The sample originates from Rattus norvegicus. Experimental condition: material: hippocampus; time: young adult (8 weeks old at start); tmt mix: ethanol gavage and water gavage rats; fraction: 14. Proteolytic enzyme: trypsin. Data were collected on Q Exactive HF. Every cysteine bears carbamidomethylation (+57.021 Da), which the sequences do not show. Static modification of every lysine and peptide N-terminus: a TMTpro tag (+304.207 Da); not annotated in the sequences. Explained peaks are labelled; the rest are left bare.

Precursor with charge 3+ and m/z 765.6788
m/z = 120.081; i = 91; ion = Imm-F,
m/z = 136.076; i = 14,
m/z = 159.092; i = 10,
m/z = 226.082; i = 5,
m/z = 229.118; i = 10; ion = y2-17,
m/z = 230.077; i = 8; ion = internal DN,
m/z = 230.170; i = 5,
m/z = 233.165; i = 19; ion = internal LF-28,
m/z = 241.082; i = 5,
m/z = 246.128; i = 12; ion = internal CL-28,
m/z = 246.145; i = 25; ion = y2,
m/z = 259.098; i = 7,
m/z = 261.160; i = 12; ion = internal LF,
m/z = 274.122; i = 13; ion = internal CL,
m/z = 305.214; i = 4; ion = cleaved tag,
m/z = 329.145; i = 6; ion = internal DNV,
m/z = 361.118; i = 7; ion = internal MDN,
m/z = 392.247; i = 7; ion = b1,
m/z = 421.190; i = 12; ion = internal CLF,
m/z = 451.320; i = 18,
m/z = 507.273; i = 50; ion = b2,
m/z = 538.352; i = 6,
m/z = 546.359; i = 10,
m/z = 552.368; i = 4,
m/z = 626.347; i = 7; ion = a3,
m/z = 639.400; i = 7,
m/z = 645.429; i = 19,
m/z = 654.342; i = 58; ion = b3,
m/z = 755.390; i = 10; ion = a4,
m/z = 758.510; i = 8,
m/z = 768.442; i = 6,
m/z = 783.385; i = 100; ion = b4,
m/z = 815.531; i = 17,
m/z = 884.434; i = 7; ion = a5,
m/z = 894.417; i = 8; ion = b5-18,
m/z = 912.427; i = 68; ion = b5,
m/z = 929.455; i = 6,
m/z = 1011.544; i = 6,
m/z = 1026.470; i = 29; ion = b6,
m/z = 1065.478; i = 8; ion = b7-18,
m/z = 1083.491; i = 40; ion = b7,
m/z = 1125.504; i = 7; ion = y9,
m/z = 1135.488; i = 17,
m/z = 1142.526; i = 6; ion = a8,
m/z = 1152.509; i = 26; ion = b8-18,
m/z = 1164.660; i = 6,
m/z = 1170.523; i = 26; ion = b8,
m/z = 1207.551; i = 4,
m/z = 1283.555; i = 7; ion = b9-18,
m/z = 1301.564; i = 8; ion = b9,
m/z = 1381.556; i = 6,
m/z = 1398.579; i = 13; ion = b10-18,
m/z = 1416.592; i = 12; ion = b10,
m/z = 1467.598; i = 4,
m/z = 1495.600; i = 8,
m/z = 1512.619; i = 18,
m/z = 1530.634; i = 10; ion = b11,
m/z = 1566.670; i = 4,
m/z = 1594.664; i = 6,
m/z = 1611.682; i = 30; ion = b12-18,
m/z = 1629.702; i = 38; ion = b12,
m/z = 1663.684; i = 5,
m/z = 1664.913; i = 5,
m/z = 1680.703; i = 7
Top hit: SDFEENGSMDNVCLFLN - high, 99%
Elemental formula: C91[13C]7H148N22[15N]2O35S2 | Mass error: -0.4 ppm | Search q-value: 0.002 | Organism: Rattus norvegicus | Neutral mass: 2294.015 Da